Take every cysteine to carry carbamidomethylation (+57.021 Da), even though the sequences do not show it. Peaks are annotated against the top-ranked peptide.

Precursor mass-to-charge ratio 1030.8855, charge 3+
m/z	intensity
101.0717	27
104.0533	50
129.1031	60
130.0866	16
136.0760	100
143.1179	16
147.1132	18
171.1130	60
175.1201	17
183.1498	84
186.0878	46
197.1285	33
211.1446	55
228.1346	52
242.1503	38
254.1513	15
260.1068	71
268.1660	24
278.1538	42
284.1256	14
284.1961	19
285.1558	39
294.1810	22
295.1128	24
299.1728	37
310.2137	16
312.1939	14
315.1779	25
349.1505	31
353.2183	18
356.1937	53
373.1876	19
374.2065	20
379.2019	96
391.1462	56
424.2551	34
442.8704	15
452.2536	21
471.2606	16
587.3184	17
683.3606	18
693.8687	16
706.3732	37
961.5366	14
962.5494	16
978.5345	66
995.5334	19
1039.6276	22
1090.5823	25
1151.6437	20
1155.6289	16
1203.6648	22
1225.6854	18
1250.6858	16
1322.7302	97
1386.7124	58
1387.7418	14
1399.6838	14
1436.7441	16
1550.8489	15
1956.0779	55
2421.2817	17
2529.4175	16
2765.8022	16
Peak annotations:
ion	m/z
y_1 +K	147.11
y_2 +M	278.15
y_3 +T	379.20
y_6 +DLV	706.37
y_9 +GVV	961.54
y_10 +E	1090.58
y_11 +L	1203.66
y_18	1956.08
y_18++	978.53
b_2 +LG	171.11
b_3 +L	284.20
y_1-H2O	129.10
y_1-NH3	130.09
y_21-H2O++	1155.63
b_5-NH3	452.25
a_2	143.12
internal PIG	268.17
internal GLN	285.16
internal LNA	299.17
internal NAY	349.15
internal GLNA	356.19
internal MQL	373.19
internal MMQ	391.15
imm(Q)	101.07
imm(M)	104.05
imm(Y)	136.08
Best match: LGLNAYMMQLPIGLEDKLEGVVDLVTMK, probability 0.90
PTMs: none; Elemental formula: C138H232N32O41S3; Error: +4.3 ppm; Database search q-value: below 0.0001; Residues the ladder does not order: L1-G2, N4-L10, P11-K17, G20-V22, D23-V25

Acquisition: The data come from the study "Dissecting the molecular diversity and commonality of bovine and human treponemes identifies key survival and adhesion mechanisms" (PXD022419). The sample: material: cell pellet. The proteins were cleaved with trypsin. MS used: Q Exactive.